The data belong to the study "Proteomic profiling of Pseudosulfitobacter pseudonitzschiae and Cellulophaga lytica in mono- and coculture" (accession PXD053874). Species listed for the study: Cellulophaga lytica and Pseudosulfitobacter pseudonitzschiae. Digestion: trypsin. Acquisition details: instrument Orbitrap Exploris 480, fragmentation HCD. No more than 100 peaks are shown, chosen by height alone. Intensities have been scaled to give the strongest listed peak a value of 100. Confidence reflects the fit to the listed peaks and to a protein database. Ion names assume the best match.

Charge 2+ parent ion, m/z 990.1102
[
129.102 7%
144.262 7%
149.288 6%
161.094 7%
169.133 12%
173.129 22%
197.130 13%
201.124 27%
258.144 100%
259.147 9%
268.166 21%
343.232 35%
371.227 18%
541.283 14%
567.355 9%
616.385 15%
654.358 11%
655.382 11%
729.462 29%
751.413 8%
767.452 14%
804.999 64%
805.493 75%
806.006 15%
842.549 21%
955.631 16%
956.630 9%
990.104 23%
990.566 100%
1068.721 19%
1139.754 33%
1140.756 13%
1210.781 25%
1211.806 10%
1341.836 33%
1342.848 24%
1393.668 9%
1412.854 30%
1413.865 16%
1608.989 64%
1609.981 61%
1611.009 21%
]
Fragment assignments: 129.102 y1-H2O, 169.133 int PV-CO, 173.129 a2, 197.130 int PV, 201.124 b2, 258.144 b3, 259.147 b3 isotope, 268.166 int GLP, 343.232 a4, 371.227 b4, 541.283 int PVAMAA, 567.355 b6, 616.385 y5, 729.462 y6, 751.413 b8-H2O, 804.999 y15^2, 842.549 y7, 955.631 y8, 956.630 y8 isotope, 990.104 p^2, 1068.721 y9, 1139.754 y10, 1140.756 y10 isotope, 1210.781 y11, 1341.836 y12, 1342.848 y12 isotope, 1412.854 y13, 1413.865 y13 isotope, 1608.989 y15, 1609.981 y15 isotope
Putative peptide: TVGLPVAMAALLILNNKIK
Confidence in the match: near certain, 99%
Other possibilities: nothing close
Molecular formula: C91H163N23O23S
Mass error: +2.3 ppm
Backbone bonds with an ion: 12 of 18
From protein: Saccharopine dehydrogenase (NADP(+), L-lysine-forming) (Celly_0913, F0RDJ7)
Position in protein: 395-413
Protein's organism: Cellulophaga lytica
Observed mass: 1978.206 Da
Order taken from the database: T1-V2, P5-V6, N15-K19